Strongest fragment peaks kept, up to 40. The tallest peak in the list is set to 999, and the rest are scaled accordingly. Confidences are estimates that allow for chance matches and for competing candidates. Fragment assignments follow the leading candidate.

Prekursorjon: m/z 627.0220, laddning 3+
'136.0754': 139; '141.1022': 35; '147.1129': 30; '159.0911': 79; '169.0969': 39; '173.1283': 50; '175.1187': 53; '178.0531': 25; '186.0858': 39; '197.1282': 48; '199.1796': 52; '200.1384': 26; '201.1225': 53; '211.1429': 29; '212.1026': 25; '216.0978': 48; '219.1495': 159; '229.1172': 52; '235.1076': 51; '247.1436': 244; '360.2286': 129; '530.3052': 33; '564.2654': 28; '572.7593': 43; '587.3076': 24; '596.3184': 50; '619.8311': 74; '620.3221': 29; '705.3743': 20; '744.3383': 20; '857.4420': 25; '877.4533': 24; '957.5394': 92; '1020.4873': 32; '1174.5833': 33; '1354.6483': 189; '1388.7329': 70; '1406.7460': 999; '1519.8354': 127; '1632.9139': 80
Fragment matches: y15 at 1406.7460 | b2 at 247.1436 | a2 at 219.1495 | b3 at 360.2286 | y16 at 1519.8354 | y11 at 957.5394 | y17 at 1632.9139 | y13^2+ at 619.8311 | y15-18 at 1388.7329 | y1 at 175.1187 | int GTG at 216.0978 | int PA at 169.0969 | int AGG at 186.0858 | int PA-28 at 141.1022 | y6 at 530.3052 | int IP at 211.1429
Proposed peptide: VFLIPASH[+57.0215]GTGVIAGGAVR
How sure: 0.35

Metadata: Sample from Flavobacterium johnsoniae. The study asks which PorP/SprF-like shuttle proteins recognize Type B C-terminal domains (CTDs) of type IX secretion substrates in Flavobacterium johnsoniae. Strains producing sfGFP fused to various CTDs, or periplasmic sfGFP as a control, were cross-linked and anti-GFP pull-downs were analysed by label-free quantitative proteomics, with three biological replicates each injected three times. The sample: strain: CJ1827 (streptomycin-resistant derivative of ATCC 17061); material: cell lysate; medium: Casitone Yeast Extract (CYE); extract: anti-GFP co-immunoprecipitation after DSSO cross-linking. Proteolysis: trypsin. Analysis was carried out on Q Exactive Plus. Processing: isotope clusters collapsed and converted to charge 1; other peaks left as measured.